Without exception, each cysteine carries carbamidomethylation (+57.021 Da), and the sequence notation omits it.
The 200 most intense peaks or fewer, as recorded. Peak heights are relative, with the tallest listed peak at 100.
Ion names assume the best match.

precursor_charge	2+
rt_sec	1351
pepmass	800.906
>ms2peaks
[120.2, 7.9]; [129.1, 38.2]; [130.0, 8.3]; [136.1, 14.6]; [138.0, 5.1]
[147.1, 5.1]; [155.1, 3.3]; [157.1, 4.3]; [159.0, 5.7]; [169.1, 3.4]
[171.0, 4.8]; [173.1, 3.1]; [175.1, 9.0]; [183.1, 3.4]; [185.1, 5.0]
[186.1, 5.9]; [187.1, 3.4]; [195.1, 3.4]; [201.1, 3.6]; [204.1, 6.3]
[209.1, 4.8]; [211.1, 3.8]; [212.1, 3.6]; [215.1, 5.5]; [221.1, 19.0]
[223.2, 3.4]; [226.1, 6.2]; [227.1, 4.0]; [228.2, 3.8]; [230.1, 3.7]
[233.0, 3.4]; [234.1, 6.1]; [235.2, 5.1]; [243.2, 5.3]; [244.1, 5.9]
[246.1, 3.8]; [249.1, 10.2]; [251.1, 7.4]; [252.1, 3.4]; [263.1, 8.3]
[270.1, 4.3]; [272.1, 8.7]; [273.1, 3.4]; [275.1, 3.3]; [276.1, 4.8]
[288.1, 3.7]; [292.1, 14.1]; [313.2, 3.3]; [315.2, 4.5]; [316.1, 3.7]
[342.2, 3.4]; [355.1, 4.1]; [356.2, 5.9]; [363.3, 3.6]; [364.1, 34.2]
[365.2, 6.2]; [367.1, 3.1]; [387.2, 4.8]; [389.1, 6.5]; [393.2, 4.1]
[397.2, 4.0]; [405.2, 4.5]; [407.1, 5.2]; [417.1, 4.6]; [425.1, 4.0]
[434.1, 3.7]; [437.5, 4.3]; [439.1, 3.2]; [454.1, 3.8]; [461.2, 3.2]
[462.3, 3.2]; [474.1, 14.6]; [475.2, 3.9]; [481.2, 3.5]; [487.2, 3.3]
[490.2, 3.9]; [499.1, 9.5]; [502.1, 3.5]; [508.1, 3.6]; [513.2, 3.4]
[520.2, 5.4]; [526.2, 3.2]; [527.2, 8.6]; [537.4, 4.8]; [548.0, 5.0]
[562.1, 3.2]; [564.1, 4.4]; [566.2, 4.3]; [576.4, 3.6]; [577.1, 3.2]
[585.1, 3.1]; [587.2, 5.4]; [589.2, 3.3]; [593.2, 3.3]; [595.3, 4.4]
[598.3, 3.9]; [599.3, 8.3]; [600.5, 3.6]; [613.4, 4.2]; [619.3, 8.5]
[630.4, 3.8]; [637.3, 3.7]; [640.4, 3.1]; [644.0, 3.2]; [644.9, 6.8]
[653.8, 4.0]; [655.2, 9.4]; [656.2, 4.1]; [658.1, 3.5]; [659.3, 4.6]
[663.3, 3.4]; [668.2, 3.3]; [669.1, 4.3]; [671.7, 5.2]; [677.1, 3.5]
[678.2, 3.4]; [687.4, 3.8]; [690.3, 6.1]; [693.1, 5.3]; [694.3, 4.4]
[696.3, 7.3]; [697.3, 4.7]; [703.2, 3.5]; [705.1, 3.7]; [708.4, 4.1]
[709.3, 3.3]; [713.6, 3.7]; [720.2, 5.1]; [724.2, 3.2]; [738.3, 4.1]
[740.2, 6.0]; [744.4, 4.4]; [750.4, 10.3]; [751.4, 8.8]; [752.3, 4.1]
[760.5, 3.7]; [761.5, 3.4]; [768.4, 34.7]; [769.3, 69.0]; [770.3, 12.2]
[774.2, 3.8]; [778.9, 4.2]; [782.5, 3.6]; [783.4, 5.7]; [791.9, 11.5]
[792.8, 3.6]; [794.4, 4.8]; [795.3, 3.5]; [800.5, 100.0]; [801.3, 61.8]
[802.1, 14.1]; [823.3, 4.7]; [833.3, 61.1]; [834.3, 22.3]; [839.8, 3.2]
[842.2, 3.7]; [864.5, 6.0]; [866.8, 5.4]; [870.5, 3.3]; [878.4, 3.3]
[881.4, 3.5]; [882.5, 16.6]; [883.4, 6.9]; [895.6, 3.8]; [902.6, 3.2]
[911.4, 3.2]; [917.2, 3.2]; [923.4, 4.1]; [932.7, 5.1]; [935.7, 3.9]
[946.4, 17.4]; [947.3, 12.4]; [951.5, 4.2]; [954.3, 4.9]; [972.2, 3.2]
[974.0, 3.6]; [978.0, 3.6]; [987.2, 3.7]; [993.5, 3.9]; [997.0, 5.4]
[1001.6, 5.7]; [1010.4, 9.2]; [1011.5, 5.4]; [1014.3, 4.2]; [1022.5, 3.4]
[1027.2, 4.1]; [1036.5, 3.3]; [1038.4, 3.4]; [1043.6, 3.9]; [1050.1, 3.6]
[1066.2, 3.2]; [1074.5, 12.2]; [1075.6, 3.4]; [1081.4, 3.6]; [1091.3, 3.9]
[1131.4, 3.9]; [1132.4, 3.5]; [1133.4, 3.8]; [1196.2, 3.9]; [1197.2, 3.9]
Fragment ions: 175.1 y1 +R, 288.1 y2 +L, 387.2 y3 +V, 474.1 y4 +S, 589.2 y5 +D, 833.3 y7 +PM[Oxidation], 946.4 y8 +I, 1074.5 y9 +K, 619.3 y10^2 +Y, 249.1 b2 +TF, 364.1 b3 +D, 527.2 b4 +Y, 655.2 b5 +K, 768.4 b6 +I, 221.1 a2, 499.1 a4, 750.4 b6-18 or y12^2, 791.9 precursor-18^2, 120.2 immonium F, 136.1 immonium Y, 365.2 b3 iso1, 475.2 y4 iso1, 656.2 b5 iso1, 834.3 y7 iso1, 947.3 y8 iso1, 1075.6 y9 iso1
ID: TFDYKIPM[Oxidation]DSVLR 0.99
PTMs: oxidation on M8 | Formula: C72H113N17O22S | Theoretical neutral mass: 1599.7967 Da | Source protein: FACT complex subunit Ssrp1 (Ssrp, Q05344) | Location: 229-241 | Measured neutral mass: 1599.797 Da | Order taken from the database: T1-F2, P7-M8

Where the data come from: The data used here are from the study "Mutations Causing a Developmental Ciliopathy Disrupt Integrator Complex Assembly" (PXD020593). Species listed for the study: Drosophila melanogaster and Homo sapiens. The peptides come from proteins digested with trypsin. Mass spectrometer: Orbitrap Fusion. The fragment scans are low resolution (about ±0.5 m/z).